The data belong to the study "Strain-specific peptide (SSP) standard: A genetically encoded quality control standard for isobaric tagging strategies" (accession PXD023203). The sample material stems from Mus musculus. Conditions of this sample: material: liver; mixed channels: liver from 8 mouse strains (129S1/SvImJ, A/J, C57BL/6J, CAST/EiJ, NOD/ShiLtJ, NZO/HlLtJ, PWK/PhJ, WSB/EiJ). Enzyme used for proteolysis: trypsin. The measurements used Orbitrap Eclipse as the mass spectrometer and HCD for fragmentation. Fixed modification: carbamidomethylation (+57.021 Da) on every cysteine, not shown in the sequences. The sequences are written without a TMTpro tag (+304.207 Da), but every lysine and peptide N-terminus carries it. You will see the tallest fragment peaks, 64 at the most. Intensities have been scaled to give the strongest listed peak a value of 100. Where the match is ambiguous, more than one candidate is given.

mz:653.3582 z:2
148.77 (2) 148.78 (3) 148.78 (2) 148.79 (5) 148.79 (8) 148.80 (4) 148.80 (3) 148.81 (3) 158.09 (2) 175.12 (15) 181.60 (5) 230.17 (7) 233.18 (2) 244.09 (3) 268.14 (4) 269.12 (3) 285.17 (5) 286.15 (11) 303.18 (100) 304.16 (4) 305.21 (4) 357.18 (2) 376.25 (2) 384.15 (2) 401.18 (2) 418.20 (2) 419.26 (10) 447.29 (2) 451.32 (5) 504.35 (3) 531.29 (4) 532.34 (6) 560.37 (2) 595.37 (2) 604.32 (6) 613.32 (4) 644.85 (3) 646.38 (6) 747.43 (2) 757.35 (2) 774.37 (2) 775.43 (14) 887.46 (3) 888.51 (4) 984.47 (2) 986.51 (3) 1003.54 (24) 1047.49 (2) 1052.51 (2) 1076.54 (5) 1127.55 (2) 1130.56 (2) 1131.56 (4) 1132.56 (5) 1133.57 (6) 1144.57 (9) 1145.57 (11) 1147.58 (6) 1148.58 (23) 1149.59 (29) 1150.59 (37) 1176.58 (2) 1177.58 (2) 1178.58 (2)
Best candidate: NLNELDQR
ID confidence: very high
Modified residues: only the fixed ones
Chemical formula: C48[13C]7H93N15[15N]2O19
Calculated monoisotopic mass: 1304.7009 Da
Cleavages seen: 7 of 7
From protein: Cis-retinol/3alpha hydroxysterol short-chain dehydrogenase-like protein (Rdh16f2, Q8K3M1)
Residues: 250-257
Neutral mass: 1304.702 Da
Assigned peaks: 158.09 -> y1-NH3, 175.12 -> y1, 244.09 -> int(NE), 285.17 -> y2-H2O, 286.15 -> y2-NH3, 303.18 -> y2, 305.21 -> intact tag, 357.18 -> int(LNE), 401.18 -> y3-NH3, 418.20 -> y3, 419.26 -> b1, 504.35 -> a2, 531.29 -> y4, 532.34 -> b2, 644.85 -> prec-NH3 2+, 646.38 -> b3, 747.43 -> a4, 757.35 -> y6-NH3, 774.37 -> y6, 775.43 -> b4, 887.46 -> y7, 888.51 -> b5, 986.51 -> b6-NH3, 1003.54 -> b6